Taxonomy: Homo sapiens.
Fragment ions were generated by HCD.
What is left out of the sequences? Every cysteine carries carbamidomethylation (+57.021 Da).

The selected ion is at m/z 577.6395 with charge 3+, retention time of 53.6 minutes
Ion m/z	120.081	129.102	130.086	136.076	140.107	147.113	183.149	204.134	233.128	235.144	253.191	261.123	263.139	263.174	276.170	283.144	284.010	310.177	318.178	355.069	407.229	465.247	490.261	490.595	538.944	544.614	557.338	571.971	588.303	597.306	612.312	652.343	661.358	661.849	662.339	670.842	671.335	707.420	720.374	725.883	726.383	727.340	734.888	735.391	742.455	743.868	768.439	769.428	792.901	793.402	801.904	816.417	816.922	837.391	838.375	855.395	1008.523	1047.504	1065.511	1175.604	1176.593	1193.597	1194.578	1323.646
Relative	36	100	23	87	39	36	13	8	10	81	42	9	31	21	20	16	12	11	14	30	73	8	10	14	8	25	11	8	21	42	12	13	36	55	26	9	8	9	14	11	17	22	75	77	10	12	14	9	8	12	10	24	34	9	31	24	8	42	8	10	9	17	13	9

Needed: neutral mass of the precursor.
With 1.00728 as the proton mass, (m/z − 1.00728) × 3 = 1729.897 Da.

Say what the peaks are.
[(147.113, "y1 +K"), (707.420, "y5"), (1008.523, "y7 +WD"), (1193.597, "y9 +GQ"), (597.306, "y9++"), (661.358, "y10++ +K"), (734.888, "y11++ +F"), (490.261, "y11+++"), (816.417, "y12++ +Y"), (544.614, "y12+++"), (263.139, "b2 +VY"), (792.901, "b12++"), (129.102, "y1-H2O"), (130.086, "y1-NH3"), (1175.604, "y9-H2O"), (588.303, "y9-H2O++"), (652.343, "y10-H2O++"), (725.883, "y11-H2O++"), (235.144, "a2"), (120.081, "immonium F"), (136.076, "immonium Y"), (490.595, "y11+++ M+1"), (726.383, "y11-H2O++ M+1"), (735.391, "y11++ M+1"), (793.402, "b12++ M+1"), (816.922, "y12++ M+1")]

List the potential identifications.
VYFKGQWDREFKK
Certainty: very high